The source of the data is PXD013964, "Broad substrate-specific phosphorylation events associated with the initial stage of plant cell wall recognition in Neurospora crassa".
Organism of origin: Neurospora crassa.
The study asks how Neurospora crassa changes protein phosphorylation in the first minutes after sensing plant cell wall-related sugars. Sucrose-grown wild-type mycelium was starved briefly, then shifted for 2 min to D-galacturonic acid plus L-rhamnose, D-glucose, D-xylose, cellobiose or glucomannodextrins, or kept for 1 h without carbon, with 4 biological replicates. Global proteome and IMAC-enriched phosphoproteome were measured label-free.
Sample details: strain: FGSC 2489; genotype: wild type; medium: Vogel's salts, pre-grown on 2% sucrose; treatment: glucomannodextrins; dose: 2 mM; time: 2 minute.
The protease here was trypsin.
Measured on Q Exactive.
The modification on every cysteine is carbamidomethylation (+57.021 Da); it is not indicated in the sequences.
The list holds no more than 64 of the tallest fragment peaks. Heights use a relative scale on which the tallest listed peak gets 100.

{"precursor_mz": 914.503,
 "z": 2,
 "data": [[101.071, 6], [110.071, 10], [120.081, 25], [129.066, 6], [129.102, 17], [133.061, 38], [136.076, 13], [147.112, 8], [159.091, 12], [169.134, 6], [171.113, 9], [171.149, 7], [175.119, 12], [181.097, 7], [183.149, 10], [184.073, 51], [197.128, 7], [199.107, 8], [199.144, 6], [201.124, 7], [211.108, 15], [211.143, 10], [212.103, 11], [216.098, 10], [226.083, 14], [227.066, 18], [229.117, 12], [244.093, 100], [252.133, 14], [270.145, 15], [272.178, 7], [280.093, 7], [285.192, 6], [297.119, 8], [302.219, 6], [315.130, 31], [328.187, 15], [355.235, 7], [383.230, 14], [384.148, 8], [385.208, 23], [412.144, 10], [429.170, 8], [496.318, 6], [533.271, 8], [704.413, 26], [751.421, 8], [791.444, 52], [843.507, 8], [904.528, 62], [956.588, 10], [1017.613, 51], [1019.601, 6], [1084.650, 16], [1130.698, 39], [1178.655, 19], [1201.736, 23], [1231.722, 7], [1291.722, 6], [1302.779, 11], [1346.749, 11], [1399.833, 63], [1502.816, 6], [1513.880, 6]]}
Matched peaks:
- y(2) +LR(me), 302.219
- y(6), 704.413
- y(7) +S, 791.444
- y(8) +L, 904.528
- y(9) +L, 1017.613
- y(10) +L, 1130.698
- y(11) +A, 1201.736
- y(12) +T, 1302.779
- y(13) +P, 1399.833
- y(14) +N, 1513.880
- b(2) +DQ, 244.093
- b(3) +A, 315.130
- b(4) +N, 429.170
- y(2)-NH3, 285.192
- b(2)-H2O, 226.083
- b(2)-NH3, 227.066
- b(3)-H2O, 297.119
- b(4)-NH3, 412.144
- a(2), 216.098
- int(PT-CO), 171.113
- int(PT-H2O), 181.097
- int(PT), 199.107
- int(LS), 201.124
- int(NP), 212.103
- int(PTA-H2O), 252.133
- int(PTA), 270.145
- int(PTAL), 383.230
- imm(Q), 101.071
Top candidate: DQANPTALLLSGTMLLR(me) (prob. 60%)